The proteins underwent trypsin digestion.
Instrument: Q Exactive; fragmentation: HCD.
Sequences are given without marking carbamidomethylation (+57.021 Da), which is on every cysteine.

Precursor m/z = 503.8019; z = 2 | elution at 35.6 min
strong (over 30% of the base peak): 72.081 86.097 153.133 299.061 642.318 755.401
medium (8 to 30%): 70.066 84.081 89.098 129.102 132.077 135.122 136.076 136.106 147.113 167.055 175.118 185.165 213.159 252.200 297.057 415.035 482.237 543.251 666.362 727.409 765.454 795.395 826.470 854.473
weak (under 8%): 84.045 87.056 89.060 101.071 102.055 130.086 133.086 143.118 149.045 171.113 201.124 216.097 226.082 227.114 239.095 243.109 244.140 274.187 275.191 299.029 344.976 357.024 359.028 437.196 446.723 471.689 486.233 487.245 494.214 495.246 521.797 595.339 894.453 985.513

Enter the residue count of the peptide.
A total of 11 residues.

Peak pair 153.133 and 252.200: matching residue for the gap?
The step is 99.067; valine (V) has residue mass 99.068 and matches it.

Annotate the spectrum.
{"153.133": "y1", "252.200": "y2", "486.233": "b6", "543.251": "b7", "642.318": "b8", "755.401": "b9", "854.473": "b10", "135.122": "y1-H2O", "136.106": "y1-NH3", "101.071": "a2", "727.409": "a9", "826.470": "a10", "185.165": "internal-VL-CO", "213.159": "internal-VL", "216.097": "internal-GTG", "72.081": "imm V", "84.045": "imm Q-NH3", "86.097": "imm L/I"}

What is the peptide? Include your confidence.
GAAQGTGVLVK(+6) (90%)

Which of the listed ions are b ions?
b6, b7, b8, b9 and b10.

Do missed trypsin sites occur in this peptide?
None present.

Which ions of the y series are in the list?
y1 and y2.